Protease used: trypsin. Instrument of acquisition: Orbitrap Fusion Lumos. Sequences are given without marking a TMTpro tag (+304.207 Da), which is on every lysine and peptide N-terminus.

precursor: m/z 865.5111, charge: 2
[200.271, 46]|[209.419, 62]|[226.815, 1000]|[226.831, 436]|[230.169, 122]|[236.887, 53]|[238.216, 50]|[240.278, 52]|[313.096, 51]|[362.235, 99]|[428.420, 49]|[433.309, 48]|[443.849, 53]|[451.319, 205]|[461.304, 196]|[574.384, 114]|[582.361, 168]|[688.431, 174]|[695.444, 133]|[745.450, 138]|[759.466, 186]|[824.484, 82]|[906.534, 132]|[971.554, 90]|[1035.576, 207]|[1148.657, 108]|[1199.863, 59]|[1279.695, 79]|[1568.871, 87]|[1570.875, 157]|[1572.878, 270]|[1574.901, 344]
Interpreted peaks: {"451.319": "y1+", "582.361": "y2+", "695.444": "y3+", "824.484": "y4+", "971.554": "y5+", "362.235": "b1+", "461.304": "b2+", "574.384": "b3+", "688.431": "b4+", "759.466": "b5+", "906.534": "b6+", "1035.576": "b7+", "1148.657": "b8+", "1279.695": "b9+", "433.309": "a2+"}
Plausible peptides:
  GVLNAFELMK [99%]
Modified residues: only the fixed ones | Molecular formula: C67[13C]14H134N14[15N]4O20S | Calculated monoisotopic mass: 1729.0094 Da | Precursor mass error: -1.0 ppm | Share of listed intensity explained: 40% | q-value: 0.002 | Measured neutral mass: 1729.008 Da | Termini: one end was not made by the enzyme